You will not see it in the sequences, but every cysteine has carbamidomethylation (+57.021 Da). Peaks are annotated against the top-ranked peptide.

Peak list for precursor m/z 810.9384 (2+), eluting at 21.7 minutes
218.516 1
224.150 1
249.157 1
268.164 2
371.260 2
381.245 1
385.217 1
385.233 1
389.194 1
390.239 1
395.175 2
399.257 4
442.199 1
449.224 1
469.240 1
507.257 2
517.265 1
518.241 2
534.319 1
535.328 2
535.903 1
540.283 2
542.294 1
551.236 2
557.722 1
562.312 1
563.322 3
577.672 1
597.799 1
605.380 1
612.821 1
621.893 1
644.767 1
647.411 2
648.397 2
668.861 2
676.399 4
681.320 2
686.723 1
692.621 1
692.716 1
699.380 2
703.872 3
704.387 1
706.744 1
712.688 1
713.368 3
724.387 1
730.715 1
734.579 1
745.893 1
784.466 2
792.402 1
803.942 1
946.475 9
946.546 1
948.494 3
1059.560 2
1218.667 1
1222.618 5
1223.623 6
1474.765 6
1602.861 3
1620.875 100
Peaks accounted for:
  540.283 y4
  946.475 y8
  1059.560 y9 +I
  1222.618 y10 +Y
  703.872 y12²⁺ +AI
  399.257 b4
  1474.765 b13
  385.217 y3-H2O
  268.164 b3-H2O
  381.245 b4-H2O
  371.260 a4
  1620.875 parent
  1223.623 y10 M+1
Hits:
1. ITAIYIHPATHQQK [near certain, 99%]
Precursor mass error: -9.9 ppm; Backbone bonds with an ion: 6 of 13; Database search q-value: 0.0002; Protein: Fatty acid synthase (FASN, Q71SP7); Location: 1056-1069; Species: Bos taurus; Measured neutral mass: 1619.862 Da; Order not shown by the fragments: I1-T2, A3-I4, H7-T10, H11-Q13

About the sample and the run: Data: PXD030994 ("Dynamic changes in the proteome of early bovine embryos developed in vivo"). Sample organism: Bos taurus. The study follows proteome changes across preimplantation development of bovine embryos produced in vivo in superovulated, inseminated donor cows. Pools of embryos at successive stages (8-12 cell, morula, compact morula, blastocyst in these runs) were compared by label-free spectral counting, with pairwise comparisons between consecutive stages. Recorded for this sample: strain: Holstein (donor dams); material: pooled embryos; setting: developed in vivo; time: blastocyst. Proteins were cut into peptides with trypsin. Instrument used: timsTOF Pro.